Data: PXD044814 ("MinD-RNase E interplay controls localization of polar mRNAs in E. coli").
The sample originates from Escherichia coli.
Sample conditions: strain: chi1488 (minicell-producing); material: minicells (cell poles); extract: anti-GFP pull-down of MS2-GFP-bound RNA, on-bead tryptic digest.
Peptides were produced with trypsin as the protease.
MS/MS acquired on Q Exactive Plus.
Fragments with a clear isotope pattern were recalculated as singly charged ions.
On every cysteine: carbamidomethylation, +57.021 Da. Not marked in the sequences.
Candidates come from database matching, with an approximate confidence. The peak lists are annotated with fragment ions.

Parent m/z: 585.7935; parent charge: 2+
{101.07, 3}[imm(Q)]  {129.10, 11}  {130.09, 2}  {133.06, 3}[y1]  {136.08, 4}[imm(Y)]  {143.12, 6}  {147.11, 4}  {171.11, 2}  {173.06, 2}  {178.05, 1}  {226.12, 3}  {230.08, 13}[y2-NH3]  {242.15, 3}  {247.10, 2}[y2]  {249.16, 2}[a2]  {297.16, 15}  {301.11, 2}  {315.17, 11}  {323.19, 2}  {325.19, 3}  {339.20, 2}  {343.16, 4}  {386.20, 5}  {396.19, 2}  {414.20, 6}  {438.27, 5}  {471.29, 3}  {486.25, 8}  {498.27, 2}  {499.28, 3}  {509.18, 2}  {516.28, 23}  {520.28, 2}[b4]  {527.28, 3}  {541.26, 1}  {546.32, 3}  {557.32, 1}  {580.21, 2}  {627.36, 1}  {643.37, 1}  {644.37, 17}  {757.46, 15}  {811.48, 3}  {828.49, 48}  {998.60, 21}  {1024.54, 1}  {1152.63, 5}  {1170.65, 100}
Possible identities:
* LYKDIYQNN [0.90]
Formula: C53H79N13O17
Monoisotopic mass: 1169.5717 Da
Precursor error: +0.6 ppm
Intensity explained: 7%
Backbone bonds with an ion: 3 of 8
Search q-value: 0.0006
Source protein: D-alanyl-D-alanine carboxypeptidase DacB (dacB, P24228)
Taxon: Escherichia coli
Residues whose order the peaks leave open: L1-D4, I5-Q7